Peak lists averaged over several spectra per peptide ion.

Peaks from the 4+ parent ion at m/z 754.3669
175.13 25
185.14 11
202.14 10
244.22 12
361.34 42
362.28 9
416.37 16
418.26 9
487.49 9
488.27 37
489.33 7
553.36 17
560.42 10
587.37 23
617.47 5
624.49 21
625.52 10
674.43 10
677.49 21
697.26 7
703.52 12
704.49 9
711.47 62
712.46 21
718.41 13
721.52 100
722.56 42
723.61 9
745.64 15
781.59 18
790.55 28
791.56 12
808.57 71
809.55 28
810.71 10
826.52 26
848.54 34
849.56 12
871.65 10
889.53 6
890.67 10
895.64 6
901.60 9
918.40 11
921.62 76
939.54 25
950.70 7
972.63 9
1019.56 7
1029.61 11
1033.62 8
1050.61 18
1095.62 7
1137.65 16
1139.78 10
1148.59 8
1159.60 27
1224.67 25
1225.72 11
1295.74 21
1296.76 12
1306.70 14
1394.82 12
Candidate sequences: {"AASDQSLM(+15.99)AYQHAMVVASSELSPAHQIR": 0.85, "AASDQSLMAYQHAM(+15.99)VVASSELSPAHQIR": 0.15}
Localization is not certain.
PTMs: oxidation on M8 | Calculated monoisotopic mass: 3013.4386 Da | Share of listed intensity explained: 58% | Backbone bonds with an ion: 14 of 27
Fragment annotation (best match):
175.13 25 y1
185.14 11 ?
202.14 10 a3
244.22 12 ?
361.34 42 y6^2
362.28 9 ?
416.37 16 y3
418.26 9 ?
487.49 9 ?
488.27 37 ?
489.33 7 ?
553.36 17 y4
560.42 10 ?
587.37 23 ?
617.47 5 ?
624.49 21 y5
625.52 10 y5 iso1
674.43 10 ?
677.49 21 ?
697.26 7 ?
703.52 12 ?
704.49 9 ?
711.47 62 ?
712.46 21 ?
718.41 13 ?
721.52 100 y6
722.56 42 y6 iso1
723.61 9 ?
745.64 15 ?
781.59 18 y21^3
790.55 28 y7-H2O
791.56 12 y7-H2O iso1
808.57 71 y7
809.55 28 y7 iso1
810.71 10 ?
826.52 26 ?
848.54 34 y16^2
849.56 12 ?
871.65 10 ?
889.53 6 ?
890.67 10 ?
895.64 6 ?
901.60 9 ?
918.40 11 ?
921.62 76 y8
939.54 25 b18^2
950.70 7 ?
972.63 9 ?
1019.56 7 ?
1029.61 11 ?
1033.62 8 y9-NH3
1050.61 18 y9
1095.62 7 ?
1137.65 16 y10
1139.78 10 ?
1148.59 8 ?
1159.60 27 ?
1224.67 25 y11
1225.72 11 y11 iso1
1295.74 21 y12
1296.76 12 y12 iso1
1306.70 14 ?
1394.82 12 y13

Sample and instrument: Source organism: Zea mays. The fragmentation method was HCD. Low-resolution MS/MS; allow 0.5 m/z on fragment masses.